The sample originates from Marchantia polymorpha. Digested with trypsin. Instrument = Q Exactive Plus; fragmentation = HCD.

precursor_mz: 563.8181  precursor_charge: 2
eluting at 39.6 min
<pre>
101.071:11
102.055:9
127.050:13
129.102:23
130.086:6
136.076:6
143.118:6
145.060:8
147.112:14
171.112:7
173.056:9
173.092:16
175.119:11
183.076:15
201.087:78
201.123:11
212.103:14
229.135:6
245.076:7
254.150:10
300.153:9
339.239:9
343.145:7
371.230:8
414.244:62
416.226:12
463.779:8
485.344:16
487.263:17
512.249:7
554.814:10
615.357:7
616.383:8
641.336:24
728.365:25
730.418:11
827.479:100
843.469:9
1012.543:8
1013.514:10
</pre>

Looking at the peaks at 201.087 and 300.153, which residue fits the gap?
Gap: 99.066 | Match: valine (V) | Residue mass: 99.068

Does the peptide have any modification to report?
No, none to report.

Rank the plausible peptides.
EAVPNMPIKK (99%)

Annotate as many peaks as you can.
147.112 → y1+
485.344 → y4+
616.383 → y5+
827.479 → y7+
414.244 → y7++
463.779 → y8++
201.087 → b2+
300.153 → b3+
129.102 → y1-H2O+
130.086 → y1-NH3+
183.076 → b2-H2O+
102.055 → a1+
173.092 → a2+
554.814 → parent-H2O++
143.118 → internal-AV-CO
171.112 → internal-AV
212.103 → internal-PN
339.239 → internal-PIK
343.145 → internal-PNM

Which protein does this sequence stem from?
Large ribosomal subunit protein uL14c (rpl14, P06381), residues 45 to 54.

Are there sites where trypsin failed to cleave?
1; cleavage was missed after K9.